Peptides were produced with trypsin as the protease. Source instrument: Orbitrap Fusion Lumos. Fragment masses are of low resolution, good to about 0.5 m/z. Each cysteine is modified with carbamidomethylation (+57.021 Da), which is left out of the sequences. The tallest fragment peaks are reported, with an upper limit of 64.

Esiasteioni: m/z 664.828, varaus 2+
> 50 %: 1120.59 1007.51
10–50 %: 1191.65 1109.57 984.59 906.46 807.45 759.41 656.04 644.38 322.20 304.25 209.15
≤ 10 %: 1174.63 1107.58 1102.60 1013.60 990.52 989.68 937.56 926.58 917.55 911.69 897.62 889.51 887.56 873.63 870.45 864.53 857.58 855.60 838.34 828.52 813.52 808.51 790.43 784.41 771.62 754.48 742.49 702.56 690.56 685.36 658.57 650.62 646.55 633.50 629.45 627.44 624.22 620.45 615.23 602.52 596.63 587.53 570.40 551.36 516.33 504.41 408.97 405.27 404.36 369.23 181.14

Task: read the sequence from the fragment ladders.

Precursor record: m/z 664.828 | charge 2+ | neutral mass 1327.641 Da.

y ions in order from the C-terminus, measured from water plus a proton (19.018):
y 369.23: +350.21 = residues not identified by this step
y 516.33: +147.10 = F
y 644.38: +128.05 = tentatively K/Q, or A + G, order unknown
y 759.41: +115.03 = D
y 906.46: +147.05 = F
y 1007.51: +101.05 = T
y 1120.59: +113.08 = L/I
y 1191.65: +71.06 = A
Delta mass, final y ion to intact peptide (MH+): 137.00 = H

Take a proton (1.007) as the start and read the b series from the N-terminus:
b2 209.15: +208.14 = tentatively A + H, order unknown
b3 322.20: +113.05 = L/I
b 685.36: +363.16 = residues not identified by this step
b 742.49: +57.13 = G
b 813.52: +71.03 = A

Sequence with mass gaps: HALTFDGAF(350.21 Da). Read L as L or I.

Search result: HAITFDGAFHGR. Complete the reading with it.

350.21 Da is HGR, whose residues add up to 350.181.
Calculated mass 1327.642 Da; observed 1327.641 Da.

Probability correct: 99%
Assigned peaks: 181.14 a2; 209.15 b2; 304.25 b3-H2O; 322.20 b3; 369.23 y3; 405.27 b4-H2O; 504.41 y9²⁺; 516.33 y4; 644.38 y6; 656.04 parent-H2O²⁺; 685.36 b6; 742.49 b7; 759.41 y7; 813.52 b8; 889.51 y8-NH3; 906.46 y8; 990.52 y9-NH3; 1007.51 y9; 1102.60 y10-H2O; 1120.59 y10; 1174.63 y11-NH3; 1191.65 y11